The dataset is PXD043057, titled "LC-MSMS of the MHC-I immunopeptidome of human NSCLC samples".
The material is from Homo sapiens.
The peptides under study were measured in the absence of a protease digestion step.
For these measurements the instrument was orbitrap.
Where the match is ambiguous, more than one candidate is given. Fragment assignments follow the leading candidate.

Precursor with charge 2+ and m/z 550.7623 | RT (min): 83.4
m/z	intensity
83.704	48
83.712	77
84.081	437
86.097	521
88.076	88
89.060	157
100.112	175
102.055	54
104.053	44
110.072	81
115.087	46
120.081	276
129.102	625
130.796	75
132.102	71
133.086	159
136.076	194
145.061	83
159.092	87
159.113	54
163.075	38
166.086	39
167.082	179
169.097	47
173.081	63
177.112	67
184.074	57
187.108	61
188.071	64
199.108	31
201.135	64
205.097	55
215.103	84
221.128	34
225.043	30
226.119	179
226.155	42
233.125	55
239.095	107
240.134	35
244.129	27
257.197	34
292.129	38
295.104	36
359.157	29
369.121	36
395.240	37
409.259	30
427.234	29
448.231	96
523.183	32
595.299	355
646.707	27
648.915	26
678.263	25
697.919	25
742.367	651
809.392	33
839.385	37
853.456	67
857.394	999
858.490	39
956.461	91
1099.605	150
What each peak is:
m/z 205.097: y1 +W
m/z 292.129: y2 +S
m/z 448.231: y3 +R
m/z 595.299: y4 +F
m/z 742.367: y5 +F
m/z 857.394: y6 +D
m/z 956.461: y7 +V
m/z 145.061: b2 +GS
m/z 244.129: b3 +V
m/z 359.157: b4 +D
m/z 809.392: b7 +FFR
m/z 839.385: y6-H2O
m/z 226.119: b3-H2O
m/z 120.081: immonium F
m/z 159.092: immonium W
What it could be:
1. GSVDFFRSW [99%]
Molecular formula: C52H69N13O14
Precursor mass error: +1.2 ppm
Explained intensity: 40%
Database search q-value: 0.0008
Source protein: Ficolin-3 (FCN3, O75636)
Position in protein: 139-147
Protein's organism: Homo sapiens
Residues whose order the peaks leave open: G1-S2